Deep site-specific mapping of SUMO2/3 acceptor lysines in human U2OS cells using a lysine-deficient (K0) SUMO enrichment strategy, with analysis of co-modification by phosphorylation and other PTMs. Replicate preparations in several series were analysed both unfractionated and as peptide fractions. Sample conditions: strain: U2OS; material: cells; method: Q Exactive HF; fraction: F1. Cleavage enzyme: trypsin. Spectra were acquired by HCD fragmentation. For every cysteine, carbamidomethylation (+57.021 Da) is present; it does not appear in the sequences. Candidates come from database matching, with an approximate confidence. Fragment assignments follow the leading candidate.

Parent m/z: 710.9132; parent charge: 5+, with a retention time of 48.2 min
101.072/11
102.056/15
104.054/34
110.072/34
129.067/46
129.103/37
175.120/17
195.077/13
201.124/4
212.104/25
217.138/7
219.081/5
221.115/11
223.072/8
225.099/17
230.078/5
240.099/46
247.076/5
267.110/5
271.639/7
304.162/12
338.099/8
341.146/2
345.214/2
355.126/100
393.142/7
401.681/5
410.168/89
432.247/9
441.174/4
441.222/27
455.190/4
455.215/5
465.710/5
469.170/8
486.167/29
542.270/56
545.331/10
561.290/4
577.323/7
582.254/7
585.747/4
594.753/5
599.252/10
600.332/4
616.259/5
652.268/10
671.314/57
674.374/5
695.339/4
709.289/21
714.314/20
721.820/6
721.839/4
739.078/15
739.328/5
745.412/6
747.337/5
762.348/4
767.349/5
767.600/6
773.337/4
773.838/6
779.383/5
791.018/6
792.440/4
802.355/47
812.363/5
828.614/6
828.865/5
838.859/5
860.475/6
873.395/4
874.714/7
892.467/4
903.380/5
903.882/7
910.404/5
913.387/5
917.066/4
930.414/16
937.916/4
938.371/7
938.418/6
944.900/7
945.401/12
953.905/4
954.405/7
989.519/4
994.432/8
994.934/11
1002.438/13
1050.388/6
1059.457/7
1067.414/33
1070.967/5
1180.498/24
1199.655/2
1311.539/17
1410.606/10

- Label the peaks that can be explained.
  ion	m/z
b3+	355.126
y5+	671.314
y4+	542.270
y6+	802.355
b2+	240.099
imm. M	104.054
imm. H	110.072
b9+	1067.414
b4+	486.167
y3+	441.222
a2+	212.104
b10+	1180.498
y11++	709.289
y17+++	714.314
internal SH	225.099
y1+	175.120
b11+	1311.539
y7+	930.414
imm. E	102.056
y16++	1002.438
b16-H2O++ 13C	945.401
y2+	304.162
b17-NH3++	994.934
y3++	221.115
imm. Q	101.072
y10++	652.268
b12+	1410.606
b5+	599.252
b17-H2O++	994.432
internal SHDE	469.170
b2-NH3+	223.072
b3-NH3+	338.099
y4++	271.639
b8+	938.371
b15++ 13C	903.882
b16-H2O++	944.900
y8+	1059.457
b16++ 13C	954.405
y15++ 13C	938.418
y19+++	791.018
b9-NH3+	1050.388
y12++ 13C	773.838
b14++	838.859
internal HE	267.110
y9++	594.753
internal DM	247.076
y6++	401.681
y7-NH3+	913.387
y18+++	747.337
b15++	903.380
internal DM-CO	219.081
y17++	1070.967
internal ND	230.078
y7++	465.710
y9-H2O++	585.747
y12++	773.337
y14++	873.395
internal IS	201.124
y15++	937.916
b16++	953.905
b23+++	917.066

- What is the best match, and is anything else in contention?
  (-17.03)-QQDMISHDELMVHEETVKNDEEQMETHER (0.99)